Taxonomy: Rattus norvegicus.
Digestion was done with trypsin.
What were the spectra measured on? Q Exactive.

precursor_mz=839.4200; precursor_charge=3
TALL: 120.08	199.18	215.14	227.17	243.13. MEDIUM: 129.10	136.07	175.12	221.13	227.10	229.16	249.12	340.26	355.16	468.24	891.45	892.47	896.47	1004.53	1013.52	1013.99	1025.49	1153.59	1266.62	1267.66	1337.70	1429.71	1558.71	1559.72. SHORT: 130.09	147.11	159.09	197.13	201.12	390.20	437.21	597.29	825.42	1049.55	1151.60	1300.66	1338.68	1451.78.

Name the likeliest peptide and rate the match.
{"IEFTPEQIEEFKEAFQLFDR": "90%"}

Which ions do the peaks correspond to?
| m/z | ion |
|---|---|
| 175.12 | y1 +R |
| 437.21 | y3 +FD |
| 825.42 | y6 +FQL |
| 896.47 | y7 +A |
| 1025.49 | y8 +E |
| 1153.59 | y9 +K |
| 1300.66 | y10 +F |
| 1429.71 | y11 +E |
| 243.13 | b2 +IE |
| 390.20 | b3 +F |
| 891.45 | y14-18^2 |
| 215.14 | a2 |
| 227.10 | int PE |
| 249.12 | int FT |
| 355.16 | int PEQ |
| 468.24 | int PEQI |
| 120.08 | F immonium |

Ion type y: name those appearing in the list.
y1, y3, y6, y7, y8, y9, y10 and y11.

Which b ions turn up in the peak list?
b2 and b3.

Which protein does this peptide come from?
Myosin light chain 3 (Myl3, P16409), residues 49 to 68.